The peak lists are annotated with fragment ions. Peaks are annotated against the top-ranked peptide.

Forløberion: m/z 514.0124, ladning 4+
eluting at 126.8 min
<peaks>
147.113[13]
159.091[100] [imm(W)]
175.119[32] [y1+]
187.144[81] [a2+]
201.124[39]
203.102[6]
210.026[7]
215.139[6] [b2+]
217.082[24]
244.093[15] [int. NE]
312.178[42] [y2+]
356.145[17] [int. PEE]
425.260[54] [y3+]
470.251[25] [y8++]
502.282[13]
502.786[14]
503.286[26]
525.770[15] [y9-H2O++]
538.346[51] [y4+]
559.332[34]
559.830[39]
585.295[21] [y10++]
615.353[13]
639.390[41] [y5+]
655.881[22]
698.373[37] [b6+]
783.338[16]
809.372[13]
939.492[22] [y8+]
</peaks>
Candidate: TLKPEEWTEGNETLLHR, firm, 99%
Modifications: none; Elemental formula: C90H141N25O30; Bonds covered: 9 of 16; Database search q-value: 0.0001; Protein's organism: Pseudomonas putida; Order not fixed by the main ion series: T1-L2, K3-E6, T8-E9, G10-E12

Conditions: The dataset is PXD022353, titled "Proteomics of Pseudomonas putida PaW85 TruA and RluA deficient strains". The biological source of the sample is Pseudomonas putida KT2440. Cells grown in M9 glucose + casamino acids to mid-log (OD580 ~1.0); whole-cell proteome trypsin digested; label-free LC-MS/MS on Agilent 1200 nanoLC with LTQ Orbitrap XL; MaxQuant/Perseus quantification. The protease used was trypsin. The data come from LTQ Orbitrap XL.